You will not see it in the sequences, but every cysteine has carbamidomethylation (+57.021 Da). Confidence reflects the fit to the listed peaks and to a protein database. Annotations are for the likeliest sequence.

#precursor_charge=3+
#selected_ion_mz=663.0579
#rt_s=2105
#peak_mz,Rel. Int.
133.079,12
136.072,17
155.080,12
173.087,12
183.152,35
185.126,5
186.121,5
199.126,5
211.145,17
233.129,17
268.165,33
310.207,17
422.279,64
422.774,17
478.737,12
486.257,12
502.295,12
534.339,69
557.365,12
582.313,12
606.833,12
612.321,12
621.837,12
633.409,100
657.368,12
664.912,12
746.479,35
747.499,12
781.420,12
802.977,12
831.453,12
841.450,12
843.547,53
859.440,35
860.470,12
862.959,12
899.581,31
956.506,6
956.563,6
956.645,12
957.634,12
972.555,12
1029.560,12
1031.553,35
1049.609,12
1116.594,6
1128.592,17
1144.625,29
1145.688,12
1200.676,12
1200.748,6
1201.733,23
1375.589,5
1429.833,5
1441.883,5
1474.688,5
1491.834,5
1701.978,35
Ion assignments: 534.339 y4, 633.409 y5, 746.479 y6, 843.547 y7, 422.279 y7++, 956.645 y8, 1200.676 y10, 664.912 y11++, 1441.883 y12, 802.977 y13++, 1701.978 y14, 1031.553 b9, 1144.625 b10, 155.080 b2-H2O, 268.165 b3-H2O, 211.145 internal LP, 486.257 internal IKED
Best match: ATLPYIKEDIPIVIVFR
Assignment confidence: confident, 99%
Modifications: none
Elemental formula: C96H155N21O24
Calculated monoisotopic mass: 1986.1554 Da
Mass error: -1.8 ppm

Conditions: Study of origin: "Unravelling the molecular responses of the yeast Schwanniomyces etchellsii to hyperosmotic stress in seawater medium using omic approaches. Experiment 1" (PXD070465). Schwanniomyces etchellsii was grown in freshwater-based (YPD) or seawater-based (SW-YPD) medium and sampled at different growth stages. Proteomes were compared to find molecular features behind its halotolerance. The enzyme used for digestion was trypsin. Acquisition instrument: TripleTOF 6600+.